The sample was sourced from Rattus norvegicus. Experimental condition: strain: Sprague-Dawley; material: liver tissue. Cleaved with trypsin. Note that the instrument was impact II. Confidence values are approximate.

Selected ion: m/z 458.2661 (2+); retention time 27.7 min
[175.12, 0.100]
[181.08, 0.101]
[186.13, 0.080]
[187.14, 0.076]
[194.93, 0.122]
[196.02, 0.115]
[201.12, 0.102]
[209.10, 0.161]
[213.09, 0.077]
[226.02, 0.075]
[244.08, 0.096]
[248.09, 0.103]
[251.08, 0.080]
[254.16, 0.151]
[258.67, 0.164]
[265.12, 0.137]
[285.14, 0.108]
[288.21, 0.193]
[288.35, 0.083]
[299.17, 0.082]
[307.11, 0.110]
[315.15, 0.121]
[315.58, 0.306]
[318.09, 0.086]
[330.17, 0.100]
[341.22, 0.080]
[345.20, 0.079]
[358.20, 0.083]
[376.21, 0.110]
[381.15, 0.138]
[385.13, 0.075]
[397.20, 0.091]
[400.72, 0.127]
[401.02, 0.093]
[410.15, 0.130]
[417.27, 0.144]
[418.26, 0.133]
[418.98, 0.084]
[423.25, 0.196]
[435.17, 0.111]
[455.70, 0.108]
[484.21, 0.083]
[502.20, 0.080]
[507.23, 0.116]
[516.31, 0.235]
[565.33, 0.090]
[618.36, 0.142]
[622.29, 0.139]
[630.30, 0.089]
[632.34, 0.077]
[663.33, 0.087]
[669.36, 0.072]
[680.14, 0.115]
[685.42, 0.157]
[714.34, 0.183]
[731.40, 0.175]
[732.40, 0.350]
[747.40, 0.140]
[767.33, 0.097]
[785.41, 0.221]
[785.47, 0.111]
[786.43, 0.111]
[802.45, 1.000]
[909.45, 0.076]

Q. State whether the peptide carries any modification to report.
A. No, none to report.

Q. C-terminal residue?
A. R (arginine).

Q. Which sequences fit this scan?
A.
1) IANTVELR (99%)

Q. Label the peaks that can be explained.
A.
y1 175.12
y2 288.21
b3 299.17
internal TVE 330.17
y4 516.31
y6 731.40
y7-NH3 785.41
y7 802.45

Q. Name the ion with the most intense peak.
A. That peak, m/z 802.45, is y7: the last 7 residues (ANTVELR), charge 1+.

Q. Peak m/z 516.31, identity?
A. The ion y4 gives the peak at m/z 516.31; it corresponds to the last 4 residues (VELR), charge 1+.

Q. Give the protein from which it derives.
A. Dolichyl-diphosphooligosaccharide--protein glycosyltransferase subunit 2 (Rpn2, P25235), residues 359 to 366.